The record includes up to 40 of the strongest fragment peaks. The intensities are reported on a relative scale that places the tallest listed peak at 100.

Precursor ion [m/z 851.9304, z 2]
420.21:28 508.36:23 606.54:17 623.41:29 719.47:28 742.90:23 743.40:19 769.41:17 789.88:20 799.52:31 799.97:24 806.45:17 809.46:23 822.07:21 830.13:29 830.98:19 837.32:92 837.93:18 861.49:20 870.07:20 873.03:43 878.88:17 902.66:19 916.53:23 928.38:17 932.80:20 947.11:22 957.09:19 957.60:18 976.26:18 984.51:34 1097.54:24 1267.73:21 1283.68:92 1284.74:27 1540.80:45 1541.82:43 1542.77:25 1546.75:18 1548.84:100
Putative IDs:
* [TMTpro]-DWLSQSVFTC[Carbamidomethyl]R 0.99
Mods: a TMTpro tag on the N-terminus and carbamidomethylation on C10
Formula: C69[13C]7H116N18[15N]2O22S
Theoretical neutral mass: 1701.8469 Da
Intensity explained: 28%
Cleavages seen: 6 of 10
Fragment assignments: {"420.21": "b1", "606.54": "b2", "719.47": "b3", "769.41": "y6", "806.45": "b4", "916.53": "b5-H2O", "984.51": "y8", "1097.54": "y9", "1267.73": "b8", "1283.68": "y10", "1284.74": "y10 13C"}

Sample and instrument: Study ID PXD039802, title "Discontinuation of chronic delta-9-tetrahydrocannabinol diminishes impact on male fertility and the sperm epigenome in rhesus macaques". The biological material was derived from Macaca mulatta. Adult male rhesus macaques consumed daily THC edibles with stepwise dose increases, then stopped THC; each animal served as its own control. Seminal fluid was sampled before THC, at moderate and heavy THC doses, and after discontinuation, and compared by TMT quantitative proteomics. Conditions of this sample: run type: fraction series; material: seminal fluid; mixed conditions: pre-THC, moderate THC, heavy THC and post-discontinuation samples plus pooled reference. Protease: trypsin. Which instrument? Orbitrap Fusion. MS2 resolution: low (0.5 m/z tolerance).